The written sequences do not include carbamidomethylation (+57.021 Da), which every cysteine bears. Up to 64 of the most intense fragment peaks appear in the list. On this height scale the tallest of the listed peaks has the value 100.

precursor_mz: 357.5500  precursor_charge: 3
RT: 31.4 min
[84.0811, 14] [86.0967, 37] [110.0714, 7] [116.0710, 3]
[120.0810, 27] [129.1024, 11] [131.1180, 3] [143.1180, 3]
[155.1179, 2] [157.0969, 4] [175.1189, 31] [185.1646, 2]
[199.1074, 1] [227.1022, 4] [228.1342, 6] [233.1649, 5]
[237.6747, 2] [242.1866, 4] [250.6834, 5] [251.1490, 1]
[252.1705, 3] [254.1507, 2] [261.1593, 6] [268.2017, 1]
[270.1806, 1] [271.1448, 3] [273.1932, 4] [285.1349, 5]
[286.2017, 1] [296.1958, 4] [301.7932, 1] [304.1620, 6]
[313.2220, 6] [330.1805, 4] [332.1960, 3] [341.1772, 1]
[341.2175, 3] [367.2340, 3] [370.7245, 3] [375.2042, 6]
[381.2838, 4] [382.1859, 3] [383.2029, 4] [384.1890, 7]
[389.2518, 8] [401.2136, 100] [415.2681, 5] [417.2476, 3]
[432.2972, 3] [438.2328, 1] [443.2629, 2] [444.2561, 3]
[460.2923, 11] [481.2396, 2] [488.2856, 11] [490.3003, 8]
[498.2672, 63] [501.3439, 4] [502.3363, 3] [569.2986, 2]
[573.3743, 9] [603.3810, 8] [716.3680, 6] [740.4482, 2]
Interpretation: IKIFAPPER
Conf.: 99%
Mods: none
Formula: C51H83N13O12
Theoretical neutral mass: 1069.6284 Da
Mass error: -0.2 ppm
Intensity explained: 69%
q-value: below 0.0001
Organism: Sordaria macrospora
Observed mass: 1069.628 Da
Residues the ladder does not order: I1-K2
Peak assignments:
y3: 401.21
y4: 498.27
Imm-L/I: 86.10
y1: 175.12
Imm-F: 120.08
Imm-K-NH3: 84.08
internal-KIFA: 460.29
b5: 573.37
internal-KIF: 389.25
y3-NH3: 384.19
y2: 304.16
internal-IF: 261.16
y6: 716.37
internal-IF-CO: 233.16
y3-H2O: 383.20
internal-PE: 227.10
b2: 242.19
internal-IFA: 332.20
b4: 502.34
y4-NH3: 481.24
y5: 569.30
internal-PE-CO: 199.11

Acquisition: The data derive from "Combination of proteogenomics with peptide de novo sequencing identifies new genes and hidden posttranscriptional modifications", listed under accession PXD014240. Material from Sordaria macrospora was analysed. Sample details: strain: R19027 (wild type); genotype: wild type; genome: PRJNA391581; material: mycelium; time: 7 days; medium: BMM liquid medium; method: trypsin digestion, pH 8. Cleavage enzyme: trypsin.